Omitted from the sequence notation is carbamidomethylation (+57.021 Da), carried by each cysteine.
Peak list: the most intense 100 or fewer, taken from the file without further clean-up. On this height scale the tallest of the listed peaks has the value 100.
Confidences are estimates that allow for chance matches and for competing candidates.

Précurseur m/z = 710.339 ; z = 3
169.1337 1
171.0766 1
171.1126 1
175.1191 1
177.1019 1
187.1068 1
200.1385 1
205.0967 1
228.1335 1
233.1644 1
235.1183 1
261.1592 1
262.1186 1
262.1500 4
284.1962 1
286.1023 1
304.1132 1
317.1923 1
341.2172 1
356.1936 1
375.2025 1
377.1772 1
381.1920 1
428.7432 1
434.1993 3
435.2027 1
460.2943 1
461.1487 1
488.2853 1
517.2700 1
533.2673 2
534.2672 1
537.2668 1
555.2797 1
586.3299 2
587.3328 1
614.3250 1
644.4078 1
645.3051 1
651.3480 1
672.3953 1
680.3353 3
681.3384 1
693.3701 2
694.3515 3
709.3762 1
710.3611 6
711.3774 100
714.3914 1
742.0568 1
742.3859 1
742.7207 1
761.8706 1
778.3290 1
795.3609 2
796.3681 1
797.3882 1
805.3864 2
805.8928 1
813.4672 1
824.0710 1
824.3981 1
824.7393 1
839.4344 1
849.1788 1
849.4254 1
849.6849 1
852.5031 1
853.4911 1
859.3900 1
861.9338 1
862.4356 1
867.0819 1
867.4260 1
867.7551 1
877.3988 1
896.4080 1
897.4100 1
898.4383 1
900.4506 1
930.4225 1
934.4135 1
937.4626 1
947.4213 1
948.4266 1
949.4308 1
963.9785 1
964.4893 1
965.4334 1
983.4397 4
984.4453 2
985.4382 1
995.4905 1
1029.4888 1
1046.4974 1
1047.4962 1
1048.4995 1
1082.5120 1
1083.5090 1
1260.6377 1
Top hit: GILGFTEDDVVSTDFVGDSR, 99%
Modifications: none; Formula: C92H141N23O35; Explained intensity: 22%; Bonds covered: 15 of 19
Assignments:
mz,ion
171.1126,b2
175.1191,y1
177.1019,internal GF-CO
187.1068,internal VS
205.0967,internal GF
262.1500,y2
284.1962,b3
286.1023,internal STD-H2O
304.1132,internal STD
341.2172,b4
377.1772,y3
434.1993,y4
435.2027,y4 isotope
460.2943,a5
461.1487,internal TEDD
488.2853,b5
533.2673,y5
534.2672,y5 isotope
680.3353,y6
681.3384,y6 isotope
778.3290,y7-NH3
795.3609,y7
796.3681,y7 isotope
896.4080,y8
897.4100,y8 isotope
930.4225,b9-H2O
948.4266,b9
949.4308,b9 isotope
965.4334,y9-H2O
983.4397,y9
984.4453,y9 isotope
1029.4888,b10-H2O
1047.4962,b10
1048.4995,b10 isotope
1082.5120,y10
1083.5090,y10 isotope

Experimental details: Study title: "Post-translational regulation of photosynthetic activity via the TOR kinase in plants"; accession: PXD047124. Organism of origin: Nicotiana benthamiana. Experimental condition: material: leaf; treatment: vehicle (DMSO). Peptides were produced with trypsin as the protease. Fragmentation was carried out by HCD, with Q Exactive as the instrument.